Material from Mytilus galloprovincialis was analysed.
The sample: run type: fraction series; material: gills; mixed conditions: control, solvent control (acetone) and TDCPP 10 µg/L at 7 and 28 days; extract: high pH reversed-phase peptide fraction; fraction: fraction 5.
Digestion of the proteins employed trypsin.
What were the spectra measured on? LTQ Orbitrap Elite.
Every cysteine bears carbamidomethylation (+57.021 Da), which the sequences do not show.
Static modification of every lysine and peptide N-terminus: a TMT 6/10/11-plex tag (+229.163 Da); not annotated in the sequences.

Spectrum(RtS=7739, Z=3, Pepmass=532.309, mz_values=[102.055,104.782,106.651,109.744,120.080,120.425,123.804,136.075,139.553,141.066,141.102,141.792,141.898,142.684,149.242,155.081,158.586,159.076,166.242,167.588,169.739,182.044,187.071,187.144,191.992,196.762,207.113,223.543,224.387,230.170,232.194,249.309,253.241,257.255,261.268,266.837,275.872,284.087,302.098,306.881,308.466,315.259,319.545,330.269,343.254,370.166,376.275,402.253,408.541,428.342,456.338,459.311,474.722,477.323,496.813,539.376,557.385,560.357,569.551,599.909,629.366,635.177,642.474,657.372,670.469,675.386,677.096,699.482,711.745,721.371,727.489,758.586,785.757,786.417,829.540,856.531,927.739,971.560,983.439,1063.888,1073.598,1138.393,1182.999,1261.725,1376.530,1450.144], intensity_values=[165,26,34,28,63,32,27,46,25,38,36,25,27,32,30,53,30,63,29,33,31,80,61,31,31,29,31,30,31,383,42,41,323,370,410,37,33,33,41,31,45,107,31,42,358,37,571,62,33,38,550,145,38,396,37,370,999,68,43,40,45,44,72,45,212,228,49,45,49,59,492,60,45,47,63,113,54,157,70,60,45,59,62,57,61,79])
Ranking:
1. LITLGEDM[Oxidation]TK (very strong)
Modifications: oxidation on M8
Molecular formula: C64[13C]8H125N13[15N]2O22S
Theoretical neutral mass: 1593.9053 Da
Intensity explained: 61%
Cleavages seen: 9 of 9
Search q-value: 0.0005
Residues whose order the peaks leave open: none
Labelled peaks:
- 102.055: Imm-E
- 159.076: int. GE-28
- 187.071: int. GE
- 230.170: cleaved tag
- 284.087: int. GED-18
- 302.098: int. GED
- 315.259: a1
- 343.254: b1
- 376.275: y1
- 428.342: a2
- 456.338: b2
- 459.311: y2-18
- 477.323: y2
- 539.376: b3-18
- 557.385: b3
- 560.357: y3-64
- 642.474: a4
- 670.469: b4
- 675.386: y4-64
- 721.371: y4-18
- 727.489: b5
- 856.531: b6
- 971.560: b7